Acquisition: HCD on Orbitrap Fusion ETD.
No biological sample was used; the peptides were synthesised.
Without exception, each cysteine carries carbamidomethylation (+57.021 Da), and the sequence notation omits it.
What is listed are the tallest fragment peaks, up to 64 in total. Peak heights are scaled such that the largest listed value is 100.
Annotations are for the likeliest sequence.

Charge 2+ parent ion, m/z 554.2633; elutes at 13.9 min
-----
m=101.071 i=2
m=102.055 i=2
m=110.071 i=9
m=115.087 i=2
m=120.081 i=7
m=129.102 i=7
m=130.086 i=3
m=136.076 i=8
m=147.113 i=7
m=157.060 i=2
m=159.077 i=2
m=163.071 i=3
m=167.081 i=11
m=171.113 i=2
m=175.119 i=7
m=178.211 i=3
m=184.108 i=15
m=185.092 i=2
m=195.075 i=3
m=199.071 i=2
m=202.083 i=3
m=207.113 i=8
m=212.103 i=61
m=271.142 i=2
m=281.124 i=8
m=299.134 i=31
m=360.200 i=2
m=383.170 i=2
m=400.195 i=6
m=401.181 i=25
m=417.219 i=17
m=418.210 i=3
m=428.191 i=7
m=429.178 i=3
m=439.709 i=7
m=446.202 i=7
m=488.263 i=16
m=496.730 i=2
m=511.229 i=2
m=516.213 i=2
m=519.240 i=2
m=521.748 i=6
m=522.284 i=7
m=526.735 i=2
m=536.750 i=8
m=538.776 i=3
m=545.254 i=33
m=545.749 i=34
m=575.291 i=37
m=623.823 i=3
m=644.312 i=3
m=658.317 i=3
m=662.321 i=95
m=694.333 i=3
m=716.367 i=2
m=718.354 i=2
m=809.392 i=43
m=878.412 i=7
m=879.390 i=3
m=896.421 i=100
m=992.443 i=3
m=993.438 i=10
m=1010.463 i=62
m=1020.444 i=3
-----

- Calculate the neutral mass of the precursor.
  Evaluating 2 × (m/z − 1.00728) gives 1106.512 Da.

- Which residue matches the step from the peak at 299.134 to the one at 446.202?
  Observed 147.068, residue mass 147.068, matched to phenylalanine (F).

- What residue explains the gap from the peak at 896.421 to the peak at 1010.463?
  Delta = 114.042; match: asparagine (N) (residue mass 114.043).

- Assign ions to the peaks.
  [(175.119, "y(1)"), (360.200, "y(3)"), (417.219, "y(4)"), (575.291, "y(6)"), (662.321, "y(7)"), (809.392, "y(8)"), (896.421, "y(9)"), (1010.463, "y(10)"), (212.103, "b(2)"), (299.134, "b(3)"), (446.202, "b(4)"), (400.195, "y(4)-NH3"), (644.312, "y(7)-H2O"), (878.412, "y(9)-H2O"), (879.390, "y(9)-NH3"), (439.709, "y(9)-H2O^2"), (993.438, "y(10)-NH3"), (496.730, "y(10)-H2O^2"), (195.075, "b(2)-NH3"), (281.124, "b(3)-H2O"), (428.191, "b(4)-H2O"), (429.178, "b(4)-NH3"), (516.213, "b(5)-NH3"), (184.108, "a(2)"), (271.142, "a(3)"), (418.210, "a(4)"), (545.254, "parent-H2O^2"), (545.749, "parent-NH3^2"), (159.077, "int SA"), (202.083, "int NS"), (101.071, "immonium Q"), (120.081, "immonium F")]

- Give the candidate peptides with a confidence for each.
  #1 PNSFSSAGGQR | very strong, 99%

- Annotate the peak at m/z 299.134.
  That peak, m/z 299.134, is b(3): the first 3 residues (PNS), charge 1+.